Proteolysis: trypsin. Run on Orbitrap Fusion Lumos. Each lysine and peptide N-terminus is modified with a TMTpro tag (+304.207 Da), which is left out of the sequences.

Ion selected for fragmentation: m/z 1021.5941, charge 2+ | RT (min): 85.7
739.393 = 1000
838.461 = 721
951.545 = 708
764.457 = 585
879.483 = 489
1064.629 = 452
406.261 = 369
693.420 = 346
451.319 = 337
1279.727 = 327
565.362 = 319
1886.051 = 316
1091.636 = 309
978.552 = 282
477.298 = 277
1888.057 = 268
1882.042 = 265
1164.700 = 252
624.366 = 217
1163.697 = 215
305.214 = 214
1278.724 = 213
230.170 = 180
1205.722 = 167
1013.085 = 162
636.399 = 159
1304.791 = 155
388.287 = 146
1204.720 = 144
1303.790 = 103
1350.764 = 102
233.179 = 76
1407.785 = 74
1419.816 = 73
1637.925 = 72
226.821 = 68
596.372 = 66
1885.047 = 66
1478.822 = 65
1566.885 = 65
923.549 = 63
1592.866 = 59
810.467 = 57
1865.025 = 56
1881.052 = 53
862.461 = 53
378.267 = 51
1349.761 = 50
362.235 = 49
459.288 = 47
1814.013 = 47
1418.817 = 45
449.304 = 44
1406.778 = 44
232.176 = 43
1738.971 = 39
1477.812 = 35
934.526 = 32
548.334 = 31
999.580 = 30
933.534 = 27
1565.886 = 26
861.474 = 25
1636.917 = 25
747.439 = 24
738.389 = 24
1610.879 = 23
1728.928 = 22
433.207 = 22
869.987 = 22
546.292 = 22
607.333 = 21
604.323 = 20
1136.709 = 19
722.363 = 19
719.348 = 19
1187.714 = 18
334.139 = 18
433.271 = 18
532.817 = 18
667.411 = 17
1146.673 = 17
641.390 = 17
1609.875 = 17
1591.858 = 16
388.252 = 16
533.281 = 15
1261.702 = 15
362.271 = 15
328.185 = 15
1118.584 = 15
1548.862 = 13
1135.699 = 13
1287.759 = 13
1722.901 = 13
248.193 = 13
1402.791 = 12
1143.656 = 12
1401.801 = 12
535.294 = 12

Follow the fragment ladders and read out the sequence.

For the precursor at m/z 1021.5941 in charge state 2+, the neutral mass is 2041.174 Da.

y series, reading in from the C-terminus, initial value water plus a proton (19.018):
y1 451.319: +432.301 = K(+304.21)
y2 565.362: +114.043 = N
y3 636.399: +71.037 = A
y4 693.420: +57.021 = G
y5 764.457: +71.037 = A
y6 879.483: +115.026 = D
y7 978.552: +99.069 = V
y8 1091.636: +113.084 = L/I
y9 1204.720: +113.084 = L/I
y10 1303.790: +99.070 = V
y11 1418.817: +115.027 = D
y12 1565.886: +147.069 = F
y13 1636.917: +71.031 = A
From the last y ion to the intact peptide (MH+): 405.26 = T with the terminal +304.21

Starting from a proton (1.007), the b series reads from the N-terminus:
b1 406.261: +405.254 = T with the terminal +304.21
b2 477.298: +71.037 = A
b3 624.366: +147.068 = F
b4 739.393: +115.027 = D
b5 838.461: +99.068 = V
b6 951.545: +113.084 = L/I
b7 1064.629: +113.084 = L/I
b8 1163.697: +99.068 = V
b9 1278.724: +115.027 = D
b10 1349.761: +71.037 = A
b11 1406.778: +57.017 = G
b12 1477.812: +71.034 = A
b13 1591.858: +114.046 = N
The gap from the last b ion to the whole peptide (MH+, less water) is 432.31, which corresponds to K(+304.21)

matched_peptide = TAFDVILVDAGANK; calculated_mass = 2041.170 Da. These steps cannot tell L from I.

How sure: almost certain, 99%
Interpreted peaks: whole tag at 305.214, internal DVI at 328.185, internal AFD at 334.139, a1 at 378.267, b1 at 406.261, internal AFDV at 433.207, a2 at 449.304, y1 at 451.319, b2-H2O at 459.288, b2 at 477.298, y2-NH3 at 548.334, y2 at 565.362, a3 at 596.372, b3 at 624.366, y3 at 636.399, y4 at 693.420, b4 at 739.393, y5 at 764.457, a5 at 810.467, b5 at 838.461, y6-H2O at 861.474, y6-NH3 at 862.461, y6 at 879.483, a6 at 923.549, b6-H2O at 933.534, b6 at 951.545, y7 at 978.552, precursor-NH3++ at 1013.085, b7 at 1064.629, y8 at 1091.636, a8 at 1135.699, b8 at 1163.697, b8 isotope at 1164.700, y9 at 1204.720, y9 isotope at 1205.722, b9 at 1278.724, b9 isotope at 1279.727, y10 at 1303.790, y10 isotope at 1304.791, b10 at 1349.761, b11 at 1406.778, b11 isotope at 1407.785, y11 at 1418.817, y11 isotope at 1419.816, b12 at 1477.812, y12-NH3 at 1548.862, y12 at 1565.886, b13 at 1591.858, y13 at 1636.917